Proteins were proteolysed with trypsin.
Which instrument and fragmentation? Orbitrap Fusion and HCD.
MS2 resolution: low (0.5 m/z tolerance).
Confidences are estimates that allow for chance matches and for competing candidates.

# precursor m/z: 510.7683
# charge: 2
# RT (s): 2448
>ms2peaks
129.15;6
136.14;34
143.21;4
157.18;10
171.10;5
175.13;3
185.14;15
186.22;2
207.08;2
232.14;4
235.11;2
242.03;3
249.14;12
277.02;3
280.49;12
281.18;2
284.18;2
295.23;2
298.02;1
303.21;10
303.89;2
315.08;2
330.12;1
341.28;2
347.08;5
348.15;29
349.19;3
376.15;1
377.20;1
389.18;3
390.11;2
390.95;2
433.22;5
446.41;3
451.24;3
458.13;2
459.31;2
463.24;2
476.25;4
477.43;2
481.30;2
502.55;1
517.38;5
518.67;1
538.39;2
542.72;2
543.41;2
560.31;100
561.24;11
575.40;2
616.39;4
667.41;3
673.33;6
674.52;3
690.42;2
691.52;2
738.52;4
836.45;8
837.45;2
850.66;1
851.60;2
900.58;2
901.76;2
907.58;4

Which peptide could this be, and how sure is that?
LAYIPGC[Carbamidomethyl]AR
Match probability: 99%
Not ruled out: -

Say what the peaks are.
y1 175.13, y4²⁺ 232.14, y5 560.31, y5²⁺ 280.49, y6 673.33, y7 836.45, y8 907.58, b2 185.14, b3 348.15, y3-NH3 389.18, a2 or y1-H2O 157.18, imm Y 136.14, y5 isotope 561.24, y6 isotope 674.52, y7 isotope 837.45

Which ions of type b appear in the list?
b2 and b3.

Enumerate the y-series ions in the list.
y1, y4, y5, y6, y7 and y8.